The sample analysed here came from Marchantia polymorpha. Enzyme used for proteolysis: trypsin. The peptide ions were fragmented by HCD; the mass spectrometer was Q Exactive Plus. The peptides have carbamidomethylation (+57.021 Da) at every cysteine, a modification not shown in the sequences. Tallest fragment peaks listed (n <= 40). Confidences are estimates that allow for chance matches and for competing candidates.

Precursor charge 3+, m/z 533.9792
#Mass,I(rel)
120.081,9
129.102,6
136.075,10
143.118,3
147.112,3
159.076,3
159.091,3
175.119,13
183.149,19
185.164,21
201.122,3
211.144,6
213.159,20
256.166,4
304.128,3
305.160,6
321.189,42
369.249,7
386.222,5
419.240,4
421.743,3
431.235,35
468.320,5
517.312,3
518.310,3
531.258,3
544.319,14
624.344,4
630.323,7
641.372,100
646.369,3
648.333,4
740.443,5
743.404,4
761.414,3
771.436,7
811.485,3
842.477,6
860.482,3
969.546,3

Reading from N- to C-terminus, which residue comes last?
R (arginine).

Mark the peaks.
- 175.12: y1 +R
- 431.24: y4 +GAQ
- 544.32: y5 +I
- 641.37: y6 +P
- 321.19: y6(2+)
- 740.44: y7 +V
- 969.55: y10 +GTA
- 213.16: b2 +IV
- 369.25: b4 +VG
- 468.32: b5 +V
- 860.48: b9
- 624.34: y6-NH3
- 771.44: b8-H2O
- 842.48: b9-H2O
- 185.16: a2
- 159.08: int GT
- 183.15: int PI-CO
- 211.14: int PI
- 256.17: int VVG
- 136.08: immonium Y

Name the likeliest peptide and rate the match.
IVVGVYGTAVPIGAQR (confident, 99%)

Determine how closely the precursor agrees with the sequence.
We calculate m/z 533.9788, so the error is +0.8 ppm.

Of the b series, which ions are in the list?
b2, b4, b5 and b9.